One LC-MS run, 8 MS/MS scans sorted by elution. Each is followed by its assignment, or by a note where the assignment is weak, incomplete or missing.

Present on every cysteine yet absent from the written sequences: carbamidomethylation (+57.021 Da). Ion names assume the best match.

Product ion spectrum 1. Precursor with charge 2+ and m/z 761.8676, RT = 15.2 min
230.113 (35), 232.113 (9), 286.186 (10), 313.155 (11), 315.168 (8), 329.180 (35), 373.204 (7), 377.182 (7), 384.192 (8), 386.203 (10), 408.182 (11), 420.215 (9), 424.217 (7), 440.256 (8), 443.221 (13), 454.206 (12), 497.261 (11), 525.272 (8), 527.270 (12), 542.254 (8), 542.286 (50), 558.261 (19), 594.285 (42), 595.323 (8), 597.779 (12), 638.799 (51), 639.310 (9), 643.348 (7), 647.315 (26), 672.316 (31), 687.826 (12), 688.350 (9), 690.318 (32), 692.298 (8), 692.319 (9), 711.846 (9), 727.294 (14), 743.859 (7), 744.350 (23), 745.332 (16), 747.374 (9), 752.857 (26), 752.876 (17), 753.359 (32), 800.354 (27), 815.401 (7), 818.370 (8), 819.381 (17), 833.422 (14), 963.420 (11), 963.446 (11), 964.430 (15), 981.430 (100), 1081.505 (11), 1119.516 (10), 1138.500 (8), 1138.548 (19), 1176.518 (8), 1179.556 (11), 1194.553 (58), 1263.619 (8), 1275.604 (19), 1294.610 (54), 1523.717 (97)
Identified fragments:
mz,ion
420.215,y(4)
690.318,y(7)
818.370,y(8)
981.430,y(9)
1194.553,y(12)
597.779,y(12)++
647.315,y(13)++
230.113,b(2)
329.180,b(3)
386.203,b(4)
443.221,b(5)
542.286,b(6)
833.422,b(8)
558.261,y(6)-H2O
672.316,y(7)-H2O
800.354,y(8)-H2O
963.420,y(9)-H2O
964.430,y(9)-NH3
1119.516,y(11)-H2O
1176.518,y(12)-H2O
1275.604,y(13)-H2O
638.799,y(13)-NH3++
525.272,b(6)-NH3
815.401,b(8)-H2O
752.857,parent-H2O++
753.359,parent-NH3++
377.182,int GGVY
Top hit: TQVGGVYQNS[Dehydrated]SSTGR (unlikely) or TQVGGVYQNSS[Dehydrated]STGR (unlikely) or TQVGGVYQNSSST[Dehydrated]GR (unlikely) or TQVGGVYQNSSS[Dehydrated]TGR (unlikely)
The fragments leave the site open.

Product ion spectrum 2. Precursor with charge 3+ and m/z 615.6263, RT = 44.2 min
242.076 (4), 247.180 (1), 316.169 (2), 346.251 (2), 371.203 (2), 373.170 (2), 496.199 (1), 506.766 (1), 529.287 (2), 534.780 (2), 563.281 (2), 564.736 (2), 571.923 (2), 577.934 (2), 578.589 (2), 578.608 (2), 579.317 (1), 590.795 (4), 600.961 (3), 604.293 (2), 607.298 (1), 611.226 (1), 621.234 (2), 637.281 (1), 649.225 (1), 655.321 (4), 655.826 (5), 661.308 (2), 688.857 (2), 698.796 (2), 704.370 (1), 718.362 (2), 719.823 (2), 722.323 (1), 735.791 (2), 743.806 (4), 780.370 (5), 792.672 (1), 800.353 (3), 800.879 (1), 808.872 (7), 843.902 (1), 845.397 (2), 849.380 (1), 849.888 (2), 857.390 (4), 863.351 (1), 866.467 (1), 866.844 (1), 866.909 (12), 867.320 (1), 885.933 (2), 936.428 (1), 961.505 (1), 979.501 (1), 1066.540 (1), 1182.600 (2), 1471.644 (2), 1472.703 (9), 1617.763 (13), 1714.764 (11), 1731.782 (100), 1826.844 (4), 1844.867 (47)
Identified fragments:
mz,ion
1066.540,y(9)
590.795,y(10)++
655.321,y(11)++
1472.703,y(12)
780.370,y(13)++
808.872,y(14)++
1731.782,y(15)
577.934,y(15)+++
373.170,b(4)
800.353,b(14)++
849.888,b(15)++
961.505,y(8)-H2O
1714.764,y(15)-NH3
857.390,y(15)-H2O++
1844.867,parent
371.203,int RDV
655.826,y(11)++ 13C
Top hit: IN[Deamidated]GSYENSESFRDVVK (confident)
Mods: deamidation on N2
Error: -0.9 ppm

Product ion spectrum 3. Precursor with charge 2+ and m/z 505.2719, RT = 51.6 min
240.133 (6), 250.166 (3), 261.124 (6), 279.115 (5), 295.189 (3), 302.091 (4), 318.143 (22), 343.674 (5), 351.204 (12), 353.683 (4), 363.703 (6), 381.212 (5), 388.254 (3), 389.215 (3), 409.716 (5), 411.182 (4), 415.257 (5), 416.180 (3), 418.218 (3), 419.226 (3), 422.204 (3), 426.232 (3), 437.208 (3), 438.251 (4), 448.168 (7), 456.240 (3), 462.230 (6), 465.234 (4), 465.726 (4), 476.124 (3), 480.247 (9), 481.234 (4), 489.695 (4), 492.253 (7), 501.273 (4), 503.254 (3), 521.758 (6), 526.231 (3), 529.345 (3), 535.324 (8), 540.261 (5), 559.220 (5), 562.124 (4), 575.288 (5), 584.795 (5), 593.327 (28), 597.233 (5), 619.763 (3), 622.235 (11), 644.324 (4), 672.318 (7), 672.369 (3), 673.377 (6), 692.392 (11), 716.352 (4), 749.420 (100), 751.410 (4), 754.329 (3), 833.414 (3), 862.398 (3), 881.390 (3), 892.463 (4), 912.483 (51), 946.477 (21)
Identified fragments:
mz,ion
351.204,y(3)
480.247,y(4)
593.327,y(5)
692.392,y(6)
749.420,y(7)
912.483,y(8)
261.124,b(2)
318.143,b(3)
716.352,b(7)
462.230,y(4)-H2O
Top hit: PYGVIEGFK (confident)
Mods: none
Error: +1.2 ppm
Species: Flavobacterium johnsoniae

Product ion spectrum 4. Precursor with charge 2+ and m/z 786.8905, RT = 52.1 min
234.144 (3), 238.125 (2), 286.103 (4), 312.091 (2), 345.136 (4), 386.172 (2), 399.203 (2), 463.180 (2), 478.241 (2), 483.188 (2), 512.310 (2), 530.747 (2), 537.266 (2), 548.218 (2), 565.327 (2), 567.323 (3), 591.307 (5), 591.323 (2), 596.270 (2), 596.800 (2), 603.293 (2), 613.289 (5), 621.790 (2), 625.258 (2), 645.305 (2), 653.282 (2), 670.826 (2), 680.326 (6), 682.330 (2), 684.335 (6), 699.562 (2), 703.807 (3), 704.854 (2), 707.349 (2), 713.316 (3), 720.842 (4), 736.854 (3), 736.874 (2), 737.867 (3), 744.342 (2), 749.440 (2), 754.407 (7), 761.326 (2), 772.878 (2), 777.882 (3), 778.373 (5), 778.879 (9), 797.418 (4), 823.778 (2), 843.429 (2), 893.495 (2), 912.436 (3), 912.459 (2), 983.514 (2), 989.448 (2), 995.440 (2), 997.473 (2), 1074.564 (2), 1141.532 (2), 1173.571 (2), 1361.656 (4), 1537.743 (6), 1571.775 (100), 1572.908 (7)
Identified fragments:
mz,ion
234.144,y(2)
684.335,y(6)
797.418,y(7)
399.203,y(7)++
1361.656,y(12)
386.172,b(4)
613.289,b(6)
1141.532,b(10)
621.790,b(11)++
483.188,b(5)-NH3
596.270,b(6)-NH3
777.882,parent-H2O++
778.373,parent-NH3++
778.879,parent-NH3++ 13C
Top hit: PNSSNIYLHDTPSK (likely)

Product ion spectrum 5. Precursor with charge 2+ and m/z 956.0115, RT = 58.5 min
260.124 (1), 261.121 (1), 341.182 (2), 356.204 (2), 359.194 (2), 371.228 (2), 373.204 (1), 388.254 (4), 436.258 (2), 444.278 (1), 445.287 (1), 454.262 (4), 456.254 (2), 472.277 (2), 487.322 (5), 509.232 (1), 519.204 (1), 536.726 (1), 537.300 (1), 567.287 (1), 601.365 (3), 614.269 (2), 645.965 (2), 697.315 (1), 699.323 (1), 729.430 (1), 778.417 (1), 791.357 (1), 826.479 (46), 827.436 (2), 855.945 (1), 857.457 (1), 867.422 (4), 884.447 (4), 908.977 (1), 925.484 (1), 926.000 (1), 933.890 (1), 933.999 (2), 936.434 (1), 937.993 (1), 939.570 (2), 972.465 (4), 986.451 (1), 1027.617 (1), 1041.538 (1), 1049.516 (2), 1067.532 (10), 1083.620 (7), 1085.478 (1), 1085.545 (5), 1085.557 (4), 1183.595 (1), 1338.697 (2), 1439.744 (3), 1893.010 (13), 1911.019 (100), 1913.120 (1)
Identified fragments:
mz,ion
388.254,y(3)
487.322,y(4)
601.365,y(5)
729.430,y(7)
826.479,y(8)
939.570,y(9)
1083.620,y(11)
1439.744,y(15)
827.436,y(17)++
855.945,y(18)++
359.194,b(4)
472.277,b(5)
972.465,b(11)
1085.545,b(12)
371.228,y(3)-NH3
1338.697,y(14)-H2O
341.182,b(4)-H2O
454.262,b(5)-H2O
537.300,b(6)-H2O
867.422,b(10)-H2O
1067.532,b(12)-H2O
444.278,a(5)
1911.019,parent
260.124,int TGT
567.287,int PGANVQ
Top hit: VTGTIT[Dehydrated]DGTGSLPGANVQIK (possible) or VTGTITDGT[Dehydrated]GSLPGANVQIK (unlikely) or VTGTITD[Dehydrated]GTGSLPGANVQIK (unlikely)
The fragments leave the site open.

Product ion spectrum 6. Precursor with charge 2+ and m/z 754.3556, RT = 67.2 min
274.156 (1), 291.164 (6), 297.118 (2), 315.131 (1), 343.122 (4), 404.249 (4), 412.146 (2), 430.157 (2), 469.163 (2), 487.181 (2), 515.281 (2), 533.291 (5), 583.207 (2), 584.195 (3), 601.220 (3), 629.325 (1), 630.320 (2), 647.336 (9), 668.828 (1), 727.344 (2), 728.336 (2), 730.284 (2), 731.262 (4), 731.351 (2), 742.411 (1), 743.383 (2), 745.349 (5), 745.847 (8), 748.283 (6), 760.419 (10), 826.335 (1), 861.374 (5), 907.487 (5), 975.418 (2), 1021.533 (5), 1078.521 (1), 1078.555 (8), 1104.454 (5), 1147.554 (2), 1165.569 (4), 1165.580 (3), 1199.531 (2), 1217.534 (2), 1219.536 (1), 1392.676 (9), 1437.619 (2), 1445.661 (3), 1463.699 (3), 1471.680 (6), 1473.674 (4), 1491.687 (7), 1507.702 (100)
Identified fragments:
mz,ion
291.164,y(3)
404.249,y(4)
533.291,y(5)
647.336,y(6)
760.419,y(7)
907.487,y(8)
1021.533,y(9)
1078.555,y(10)
1165.580,y(11)
343.122,b(4)
430.157,b(5)
487.181,b(6)
601.220,b(7)
748.283,b(8)
861.374,b(9)
975.418,b(10)
1104.454,b(11)
1217.534,b(12)
515.281,y(5)-H2O
629.325,y(6)-H2O
630.320,y(6)-NH3
742.411,y(7)-H2O
743.383,y(7)-NH3
1147.554,y(11)-H2O
668.828,y(13)-NH3++
1392.676,y(14)-H2O
412.146,b(5)-H2O
469.163,b(6)-H2O
583.207,b(7)-H2O
584.195,b(7)-NH3
730.284,b(8)-H2O
731.262,b(8)-NH3
1199.531,b(12)-H2O
315.131,a(4)
745.349,parent-H2O++
745.847,parent-NH3++
1507.702,parent
Top hit: N[Ammonia-loss]GTSSGNFLNELSGK (likely)

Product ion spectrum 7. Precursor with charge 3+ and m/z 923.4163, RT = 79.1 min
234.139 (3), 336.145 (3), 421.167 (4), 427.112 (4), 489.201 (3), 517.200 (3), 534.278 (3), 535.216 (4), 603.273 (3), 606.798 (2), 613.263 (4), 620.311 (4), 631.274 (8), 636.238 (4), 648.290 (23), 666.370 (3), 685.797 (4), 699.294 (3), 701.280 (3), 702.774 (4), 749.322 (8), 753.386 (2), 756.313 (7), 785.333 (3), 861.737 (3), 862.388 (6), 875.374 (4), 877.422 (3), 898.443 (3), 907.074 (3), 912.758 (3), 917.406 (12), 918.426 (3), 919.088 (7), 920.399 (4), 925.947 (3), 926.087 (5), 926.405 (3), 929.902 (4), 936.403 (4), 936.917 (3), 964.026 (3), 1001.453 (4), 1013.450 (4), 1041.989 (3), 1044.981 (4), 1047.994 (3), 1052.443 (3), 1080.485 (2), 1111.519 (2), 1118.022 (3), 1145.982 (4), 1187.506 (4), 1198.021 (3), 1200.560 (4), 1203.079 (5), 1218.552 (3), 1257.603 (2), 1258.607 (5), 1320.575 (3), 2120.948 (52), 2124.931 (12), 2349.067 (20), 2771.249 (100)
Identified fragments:
mz,ion
234.139,y(2)
666.370,y(5)
753.386,y(6)
1257.603,y(12)
2120.948,y(20)
421.167,b(4)
535.216,b(5)
648.290,b(6)
620.311,y(12)-H2O++
1052.443,y(20)-NH3++
517.200,b(5)-H2O
631.274,b(6)-NH3
917.406,parent-H2O+++
Top hit: DAFSNLPADDNSLISSSVSGSWVFSK with a calcium ion in place of two protons (+37.947 Da) (unlocalised) (possible)

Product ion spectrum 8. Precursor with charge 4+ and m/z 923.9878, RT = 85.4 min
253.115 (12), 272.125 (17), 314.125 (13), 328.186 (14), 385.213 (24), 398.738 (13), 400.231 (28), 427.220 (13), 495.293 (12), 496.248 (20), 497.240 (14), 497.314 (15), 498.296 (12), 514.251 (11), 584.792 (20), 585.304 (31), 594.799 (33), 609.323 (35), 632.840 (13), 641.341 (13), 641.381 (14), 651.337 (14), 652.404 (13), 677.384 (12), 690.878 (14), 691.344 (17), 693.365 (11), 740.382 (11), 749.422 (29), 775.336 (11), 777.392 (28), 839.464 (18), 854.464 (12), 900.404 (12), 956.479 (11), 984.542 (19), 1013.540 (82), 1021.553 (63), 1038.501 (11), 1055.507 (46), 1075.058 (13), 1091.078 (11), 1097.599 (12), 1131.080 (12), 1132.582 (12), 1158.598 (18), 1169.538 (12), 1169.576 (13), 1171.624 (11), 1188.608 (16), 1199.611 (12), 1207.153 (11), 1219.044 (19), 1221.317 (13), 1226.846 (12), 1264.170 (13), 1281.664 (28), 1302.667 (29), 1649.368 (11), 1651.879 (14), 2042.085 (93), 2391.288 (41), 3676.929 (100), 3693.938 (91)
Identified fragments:
mz,ion
749.422,y(7)
1188.608,y(11)
1302.667,y(12)
2042.085,y(19)
1021.553,y(19)++
1055.507,b(12)
1281.664,b(14)
1651.879,b(18)
2391.288,b(25)
1171.624,y(11)-NH3
1091.078,y(21)-NH3++
497.240,b(6)-H2O
272.125,int VDG
328.186,int LVD
427.220,int PTDL
514.251,int PTDLS
Top hit: GAGTIN[Deamidated]GSDAPLILVDGVPTDLSLINPNDIATMSVLK (possible)

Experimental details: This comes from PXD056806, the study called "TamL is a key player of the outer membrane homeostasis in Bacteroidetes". The sample was taken from Flavobacterium johnsoniae. Conditions of this sample: medium: CYE medium. The peptides result from digestion with trypsin. Spectra from timsTOF Pro.